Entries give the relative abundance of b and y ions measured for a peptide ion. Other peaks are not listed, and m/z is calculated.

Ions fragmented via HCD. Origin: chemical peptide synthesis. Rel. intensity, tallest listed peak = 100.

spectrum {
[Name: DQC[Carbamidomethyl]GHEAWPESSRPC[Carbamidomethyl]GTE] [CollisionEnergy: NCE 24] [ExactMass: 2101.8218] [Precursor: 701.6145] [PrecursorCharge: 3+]
# Mass	Height	assignment
148.060	12.0	y1
244.093	28.0	b2
249.108	3.0	y2
306.130	2.0	y3
364.127	2.0	b6 2+
399.645	2.0	b7 2+
492.685	19.0	b8 2+
541.211	5.0	b9 2+
560.240	100.0	y10 2+
563.213	12.0	y5
605.733	3.0	b10 2+
649.249	2.0	b11 2+
653.280	6.0	y11 2+
727.246	3.0	b6
770.815	18.0	b13 2+
798.284	25.0	b7
806.346	6.0	y7
893.378	23.0	y8
899.357	6.0	b15 2+
927.868	5.0	b16 2+
930.375	5.0	y16 2+
978.392	11.0	b17 2+
984.363	49.0	b8
1022.421	10.0	y9
1119.474	23.0	y10
}

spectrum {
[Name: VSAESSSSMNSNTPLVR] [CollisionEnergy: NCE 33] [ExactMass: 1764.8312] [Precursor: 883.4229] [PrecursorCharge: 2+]
# Mass	Height	assignment
175.119	37.0	y1
187.108	18.0	b2
258.145	10.0	b3
274.187	13.0	y2
387.187	17.0	b4
387.271	3.0	y3
474.219	3.0	b5
484.324	100.0	y4
585.372	23.0	y5
699.415	21.0	y6
786.447	45.0	y7
900.490	78.0	y8
1031.530	59.0	y9
1118.562	68.0	y10
1205.594	75.0	y11
1292.626	68.0	y12
1379.658	76.0	y13
1508.701	12.0	y14
1579.738	3.0	y15
}

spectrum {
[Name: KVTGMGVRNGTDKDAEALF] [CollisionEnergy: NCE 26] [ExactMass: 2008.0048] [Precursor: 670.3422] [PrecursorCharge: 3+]
# Mass	Height	assignment
166.086	41.7	y1
228.171	16.7	b2
279.170	25.0	y2
608.809	16.7	b12 2+
672.856	8.3	b13 2+
730.370	16.7	b14 2+
765.888	16.7	b15 2+
830.410	33.3	b16 2+
840.904	16.7	y16 2+
865.928	58.3	b17 2+
891.428	100.0	y17 2+
922.470	33.3	b18 2+
940.962	83.4	y18 2+
}

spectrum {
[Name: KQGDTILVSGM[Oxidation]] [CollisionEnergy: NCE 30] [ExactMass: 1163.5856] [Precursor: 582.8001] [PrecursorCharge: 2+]
# Mass	Height	assignment
166.053	100.0	y1
223.075	68.0	y2
257.161	2.0	b2
310.107	95.0	y3
378.716	3.0	b7 2+
409.175	20.0	y4
428.250	2.0	b8 2+
429.209	6.0	b4
500.277	5.0	b10 2+
522.259	9.0	y5
530.257	3.0	b5
643.341	26.0	b6
756.425	35.0	b7
855.493	54.0	b8
942.525	15.0	b9
999.547	10.0	b10
}